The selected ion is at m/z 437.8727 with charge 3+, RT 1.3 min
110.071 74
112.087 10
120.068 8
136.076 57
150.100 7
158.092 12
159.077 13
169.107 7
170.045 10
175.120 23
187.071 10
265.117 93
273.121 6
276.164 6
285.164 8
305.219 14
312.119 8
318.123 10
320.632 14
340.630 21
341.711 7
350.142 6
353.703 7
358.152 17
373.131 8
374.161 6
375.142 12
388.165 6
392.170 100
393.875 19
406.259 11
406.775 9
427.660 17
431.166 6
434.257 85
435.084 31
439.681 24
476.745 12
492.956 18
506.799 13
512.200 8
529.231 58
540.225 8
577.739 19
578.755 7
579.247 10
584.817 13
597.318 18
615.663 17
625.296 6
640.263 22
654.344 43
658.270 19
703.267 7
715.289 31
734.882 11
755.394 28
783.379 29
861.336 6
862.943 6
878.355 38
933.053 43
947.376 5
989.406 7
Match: (+304.21)-EYGEHGC(+57.02)R
Reliability: 0.99
Other candidates: -
Mods: a TMTpro tag on the N-terminus and carbamidomethylation on C7
Precursor error: -2.7 ppm
Intensity explained: 66%
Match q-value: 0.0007
Protein's organism: Homo sapiens
Neutral mass: 1310.596 Da
Assigned peaks: 175.120 y1, 392.170 y3, 529.231 y4, 265.117 y4^2, 658.270 y5, 715.289 y6, 358.152 y6^2, 878.355 y7, 439.681 y7^2, 434.257 b1, 597.318 b2, 654.344 b3, 783.379 b4, 158.092 y1-NH3, 318.123 y2-NH3, 374.161 y3-H2O, 375.142 y3-NH3, 512.200 y4-NH3, 640.263 y5-H2O, 320.632 y5-H2O^2, 861.336 y7-NH3, 431.166 y7-NH3^2, 406.259 a1, 159.077 int(GE-CO), 187.071 int(GE), 110.071 immonium H, 112.087 immonium R-NH3, 136.076 immonium Y

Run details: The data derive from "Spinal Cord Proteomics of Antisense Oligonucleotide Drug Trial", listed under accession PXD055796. The sample derives from Homo sapiens. Post-mortem spinal cord tissue from C9orf72 ALS patients treated with the antisense oligonucleotide BIIB078, untreated C9orf72 ALS cases and controls was profiled by global proteomics to assess target engagement and proteome changes. Samples were TMT-multiplexed in two batches, each fractionated offline by high-pH reversed-phase chromatography. Sample conditions: run type: fraction series; material: spinal cord tissue; extract: high-pH reversed-phase peptide fraction; fraction: 28. Enzyme used for proteolysis: trypsin. Instrument = Orbitrap Astral; fragmentation = HCD.